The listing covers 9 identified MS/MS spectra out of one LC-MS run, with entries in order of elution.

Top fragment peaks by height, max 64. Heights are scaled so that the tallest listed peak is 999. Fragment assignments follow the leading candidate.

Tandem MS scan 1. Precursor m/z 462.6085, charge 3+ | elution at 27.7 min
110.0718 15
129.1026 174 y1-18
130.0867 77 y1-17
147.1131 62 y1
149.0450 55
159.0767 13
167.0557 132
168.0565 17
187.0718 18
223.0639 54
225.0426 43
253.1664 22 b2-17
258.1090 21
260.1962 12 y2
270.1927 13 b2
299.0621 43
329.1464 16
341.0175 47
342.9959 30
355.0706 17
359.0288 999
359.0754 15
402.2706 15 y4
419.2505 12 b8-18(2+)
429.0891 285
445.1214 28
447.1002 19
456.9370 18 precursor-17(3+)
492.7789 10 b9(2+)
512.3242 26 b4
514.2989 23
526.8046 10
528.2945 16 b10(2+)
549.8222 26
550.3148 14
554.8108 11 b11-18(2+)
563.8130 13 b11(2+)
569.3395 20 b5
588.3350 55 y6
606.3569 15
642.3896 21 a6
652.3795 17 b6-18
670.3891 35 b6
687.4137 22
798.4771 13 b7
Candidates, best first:
1. IRIEGTKGEAALK: very strong
PTMs: none | Order taken from the database: I1-R2, I3-E4, G8-E9

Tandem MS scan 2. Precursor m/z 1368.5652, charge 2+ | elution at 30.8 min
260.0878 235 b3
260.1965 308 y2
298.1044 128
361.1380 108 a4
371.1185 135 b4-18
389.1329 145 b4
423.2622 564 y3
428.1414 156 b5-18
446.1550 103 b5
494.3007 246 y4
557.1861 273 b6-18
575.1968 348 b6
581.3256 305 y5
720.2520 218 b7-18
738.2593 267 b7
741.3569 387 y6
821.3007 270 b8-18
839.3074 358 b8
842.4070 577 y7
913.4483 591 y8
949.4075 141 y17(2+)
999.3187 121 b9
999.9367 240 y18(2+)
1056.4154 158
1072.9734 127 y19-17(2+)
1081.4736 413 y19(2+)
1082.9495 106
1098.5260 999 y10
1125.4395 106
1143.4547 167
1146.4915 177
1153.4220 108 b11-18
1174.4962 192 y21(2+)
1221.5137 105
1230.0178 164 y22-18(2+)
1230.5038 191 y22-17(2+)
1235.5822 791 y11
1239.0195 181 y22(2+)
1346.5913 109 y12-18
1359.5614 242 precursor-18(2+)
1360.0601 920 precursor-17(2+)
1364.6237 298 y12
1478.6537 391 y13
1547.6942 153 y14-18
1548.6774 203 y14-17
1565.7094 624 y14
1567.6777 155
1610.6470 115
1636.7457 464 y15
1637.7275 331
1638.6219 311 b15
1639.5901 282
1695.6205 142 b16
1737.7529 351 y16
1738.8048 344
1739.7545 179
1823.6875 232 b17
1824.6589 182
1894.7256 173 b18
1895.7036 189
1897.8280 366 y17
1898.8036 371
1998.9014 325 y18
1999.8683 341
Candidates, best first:
1. SGDEGEYTC(cam)TASNEHGQATC(cam)SAYLK: very strong
PTMs: carbamidomethylation on C9 and carbamidomethylation on C20 | Order taken from the database: S1-D3, L24-K25

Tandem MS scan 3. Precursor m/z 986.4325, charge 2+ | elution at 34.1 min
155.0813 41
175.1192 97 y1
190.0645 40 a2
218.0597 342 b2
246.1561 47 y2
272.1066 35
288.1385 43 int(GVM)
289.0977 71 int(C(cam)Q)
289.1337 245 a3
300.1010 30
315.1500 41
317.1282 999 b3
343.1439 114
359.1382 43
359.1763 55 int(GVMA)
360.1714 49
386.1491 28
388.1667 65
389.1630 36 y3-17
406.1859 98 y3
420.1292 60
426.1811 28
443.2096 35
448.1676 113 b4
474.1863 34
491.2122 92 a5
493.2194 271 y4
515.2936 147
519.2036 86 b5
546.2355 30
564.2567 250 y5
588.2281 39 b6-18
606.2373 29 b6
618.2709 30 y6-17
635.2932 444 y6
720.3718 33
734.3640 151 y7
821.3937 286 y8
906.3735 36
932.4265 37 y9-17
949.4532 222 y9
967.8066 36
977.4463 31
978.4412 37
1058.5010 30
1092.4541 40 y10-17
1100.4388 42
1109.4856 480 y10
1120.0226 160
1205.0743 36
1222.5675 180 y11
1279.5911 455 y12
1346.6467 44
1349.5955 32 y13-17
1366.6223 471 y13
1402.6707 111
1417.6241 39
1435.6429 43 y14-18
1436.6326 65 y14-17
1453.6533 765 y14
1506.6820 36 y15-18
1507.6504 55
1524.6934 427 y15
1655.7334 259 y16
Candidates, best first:
1. C(cam)GVMASSGLC(cam)QSVAASC(cam)AR: very strong
PTMs: carbamidomethylation on C1, carbamidomethylation on C10 and carbamidomethylation on C17 | Order taken from the database: C1-G2

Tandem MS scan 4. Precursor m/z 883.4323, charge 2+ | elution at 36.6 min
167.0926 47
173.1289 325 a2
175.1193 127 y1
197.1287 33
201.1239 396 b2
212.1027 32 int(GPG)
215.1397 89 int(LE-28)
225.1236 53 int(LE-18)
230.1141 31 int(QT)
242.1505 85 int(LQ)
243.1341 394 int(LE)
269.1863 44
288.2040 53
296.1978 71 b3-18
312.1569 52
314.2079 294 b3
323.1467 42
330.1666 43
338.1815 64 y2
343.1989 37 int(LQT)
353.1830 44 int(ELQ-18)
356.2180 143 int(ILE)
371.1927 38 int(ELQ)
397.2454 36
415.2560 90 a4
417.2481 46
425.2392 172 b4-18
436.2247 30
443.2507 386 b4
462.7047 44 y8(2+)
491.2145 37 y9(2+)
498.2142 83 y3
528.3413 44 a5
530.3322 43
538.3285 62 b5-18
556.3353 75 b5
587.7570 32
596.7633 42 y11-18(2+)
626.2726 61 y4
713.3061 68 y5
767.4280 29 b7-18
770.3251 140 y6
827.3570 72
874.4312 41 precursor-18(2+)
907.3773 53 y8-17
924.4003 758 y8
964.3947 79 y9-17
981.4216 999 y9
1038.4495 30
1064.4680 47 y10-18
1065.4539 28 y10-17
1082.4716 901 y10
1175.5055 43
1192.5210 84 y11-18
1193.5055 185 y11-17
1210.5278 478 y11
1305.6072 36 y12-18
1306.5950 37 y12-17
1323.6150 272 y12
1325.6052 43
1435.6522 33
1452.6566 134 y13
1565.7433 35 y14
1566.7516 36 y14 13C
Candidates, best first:
1. SILELQTGPGGSQC(cam)YR: very strong
PTMs: carbamidomethylation on C14 | Order taken from the database: S1-I2, P9-G10

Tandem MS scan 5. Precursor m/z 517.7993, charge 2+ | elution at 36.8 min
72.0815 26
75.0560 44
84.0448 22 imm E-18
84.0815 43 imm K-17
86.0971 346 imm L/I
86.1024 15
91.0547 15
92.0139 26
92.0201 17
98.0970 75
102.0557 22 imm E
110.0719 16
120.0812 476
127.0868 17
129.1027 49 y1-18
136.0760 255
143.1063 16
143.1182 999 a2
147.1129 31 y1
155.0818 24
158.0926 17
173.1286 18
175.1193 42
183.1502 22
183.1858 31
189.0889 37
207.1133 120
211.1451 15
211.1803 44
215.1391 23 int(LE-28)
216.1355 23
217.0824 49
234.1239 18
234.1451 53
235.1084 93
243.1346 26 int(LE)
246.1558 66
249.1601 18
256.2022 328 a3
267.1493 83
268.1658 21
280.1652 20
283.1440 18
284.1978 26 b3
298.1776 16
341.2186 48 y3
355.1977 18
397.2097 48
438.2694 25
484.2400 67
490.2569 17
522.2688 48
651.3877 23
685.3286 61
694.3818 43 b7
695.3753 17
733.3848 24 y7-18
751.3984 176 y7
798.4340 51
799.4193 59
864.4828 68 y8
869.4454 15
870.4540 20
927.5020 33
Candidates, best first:
1. GLLEPPSPPK: strong
PTMs: none | Order taken from the database: G1-L2, E4-S7

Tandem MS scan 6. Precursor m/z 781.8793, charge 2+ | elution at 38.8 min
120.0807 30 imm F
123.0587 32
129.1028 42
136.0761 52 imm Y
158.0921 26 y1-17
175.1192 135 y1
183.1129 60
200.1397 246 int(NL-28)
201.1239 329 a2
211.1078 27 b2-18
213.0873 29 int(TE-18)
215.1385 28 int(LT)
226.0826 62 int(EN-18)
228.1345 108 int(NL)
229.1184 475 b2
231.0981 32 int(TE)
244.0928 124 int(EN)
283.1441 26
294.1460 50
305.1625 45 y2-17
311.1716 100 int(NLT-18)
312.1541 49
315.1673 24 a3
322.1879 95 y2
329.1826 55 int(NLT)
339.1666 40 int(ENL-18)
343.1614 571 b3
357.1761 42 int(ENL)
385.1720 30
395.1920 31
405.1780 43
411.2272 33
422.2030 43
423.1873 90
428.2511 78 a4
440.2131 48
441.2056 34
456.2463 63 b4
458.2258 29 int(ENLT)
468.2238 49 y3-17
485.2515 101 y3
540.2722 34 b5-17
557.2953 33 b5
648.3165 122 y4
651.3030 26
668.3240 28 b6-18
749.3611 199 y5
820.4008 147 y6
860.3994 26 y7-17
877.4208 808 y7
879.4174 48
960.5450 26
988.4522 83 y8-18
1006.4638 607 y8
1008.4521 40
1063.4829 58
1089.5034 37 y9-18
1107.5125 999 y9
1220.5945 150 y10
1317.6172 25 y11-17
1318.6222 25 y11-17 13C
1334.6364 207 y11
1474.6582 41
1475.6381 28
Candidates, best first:
1. VENLTEGATYYFR: very strong
PTMs: none | Order taken from the database: V1-E2

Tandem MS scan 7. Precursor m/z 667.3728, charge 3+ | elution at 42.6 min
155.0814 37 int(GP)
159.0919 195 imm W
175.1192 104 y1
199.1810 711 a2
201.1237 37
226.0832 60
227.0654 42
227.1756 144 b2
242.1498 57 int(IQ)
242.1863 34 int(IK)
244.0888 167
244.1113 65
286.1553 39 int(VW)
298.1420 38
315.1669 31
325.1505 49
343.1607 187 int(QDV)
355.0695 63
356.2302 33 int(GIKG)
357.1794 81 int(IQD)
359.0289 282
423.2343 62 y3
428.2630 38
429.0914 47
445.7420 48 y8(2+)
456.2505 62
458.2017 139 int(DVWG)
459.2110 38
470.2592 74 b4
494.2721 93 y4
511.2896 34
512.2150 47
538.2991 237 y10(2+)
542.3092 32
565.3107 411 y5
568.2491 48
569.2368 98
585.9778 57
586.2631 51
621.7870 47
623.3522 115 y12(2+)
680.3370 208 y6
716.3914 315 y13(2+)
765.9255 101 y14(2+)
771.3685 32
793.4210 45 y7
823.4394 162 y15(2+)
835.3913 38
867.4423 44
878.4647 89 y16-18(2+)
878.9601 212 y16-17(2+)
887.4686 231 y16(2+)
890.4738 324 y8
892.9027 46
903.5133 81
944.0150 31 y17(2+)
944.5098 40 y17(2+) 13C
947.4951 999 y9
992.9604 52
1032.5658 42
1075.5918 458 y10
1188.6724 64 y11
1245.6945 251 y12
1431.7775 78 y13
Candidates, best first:
1. LIQDVWGIKGPIDAAFTR: very strong
PTMs: none | Order taken from the database: F16-T17

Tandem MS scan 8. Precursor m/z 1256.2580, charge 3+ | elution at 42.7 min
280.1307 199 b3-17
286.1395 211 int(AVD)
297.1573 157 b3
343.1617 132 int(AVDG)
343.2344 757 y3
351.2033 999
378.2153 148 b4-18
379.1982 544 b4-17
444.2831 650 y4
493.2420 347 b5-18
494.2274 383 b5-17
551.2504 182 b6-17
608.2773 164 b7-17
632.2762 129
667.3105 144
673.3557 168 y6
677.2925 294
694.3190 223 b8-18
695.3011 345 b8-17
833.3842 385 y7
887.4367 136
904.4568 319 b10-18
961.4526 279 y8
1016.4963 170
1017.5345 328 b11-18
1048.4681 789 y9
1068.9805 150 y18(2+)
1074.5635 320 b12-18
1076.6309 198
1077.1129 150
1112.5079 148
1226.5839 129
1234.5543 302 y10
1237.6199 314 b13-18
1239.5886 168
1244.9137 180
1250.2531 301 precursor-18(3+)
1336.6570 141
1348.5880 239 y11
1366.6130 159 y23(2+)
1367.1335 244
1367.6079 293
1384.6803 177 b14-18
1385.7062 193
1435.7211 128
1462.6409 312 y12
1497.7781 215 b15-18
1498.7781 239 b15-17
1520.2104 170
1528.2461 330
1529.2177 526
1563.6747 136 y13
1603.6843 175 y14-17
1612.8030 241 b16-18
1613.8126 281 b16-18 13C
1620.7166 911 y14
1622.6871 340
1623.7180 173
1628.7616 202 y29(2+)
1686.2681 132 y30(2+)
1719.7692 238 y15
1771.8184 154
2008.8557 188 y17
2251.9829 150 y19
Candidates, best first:
1. QPAVDGGSPILGYFIDKC(cam)EVGTNNWSQC(cam)NDTPVK: very strong
PTMs: carbamidomethylation on C18 and carbamidomethylation on C28 | Order taken from the database: Q1-A3, G6-L11, G12-I15, C18-E19, N29-D30, P32-K34

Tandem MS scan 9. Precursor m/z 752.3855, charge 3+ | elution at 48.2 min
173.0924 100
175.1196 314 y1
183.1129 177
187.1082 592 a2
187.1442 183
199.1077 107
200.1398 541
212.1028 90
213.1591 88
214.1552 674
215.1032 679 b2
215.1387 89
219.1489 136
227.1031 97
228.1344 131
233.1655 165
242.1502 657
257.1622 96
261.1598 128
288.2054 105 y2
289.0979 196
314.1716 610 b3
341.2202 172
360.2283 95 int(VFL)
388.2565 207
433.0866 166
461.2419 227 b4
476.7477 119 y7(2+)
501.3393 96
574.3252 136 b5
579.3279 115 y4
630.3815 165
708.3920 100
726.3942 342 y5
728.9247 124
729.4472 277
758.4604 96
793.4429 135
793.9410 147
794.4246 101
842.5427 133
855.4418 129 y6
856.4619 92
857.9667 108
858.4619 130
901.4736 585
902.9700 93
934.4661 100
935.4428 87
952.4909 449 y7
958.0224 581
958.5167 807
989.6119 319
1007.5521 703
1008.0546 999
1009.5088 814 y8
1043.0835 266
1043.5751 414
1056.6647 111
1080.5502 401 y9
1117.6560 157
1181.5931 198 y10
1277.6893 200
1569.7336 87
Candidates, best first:
1. DVVFLIDGSQTAGPEFQYIR: very strong
PTMs: none | Order taken from the database: D1-V2, I6-Q10, Q17-Y18

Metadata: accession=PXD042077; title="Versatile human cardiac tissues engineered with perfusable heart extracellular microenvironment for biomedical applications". The sample was obtained from Sus scrofa domesticus. Porcine hearts decellularized and processed to ECM hydrogel; bottom-up proteomics digestion; LC-MS/MS on Q Exactive HF. Sample details: material: decellularized heart extracellular matrix hydrogel. Digestion was done with trypsin. The instrument was Q Exactive HF, and the fragmentation method was HCD.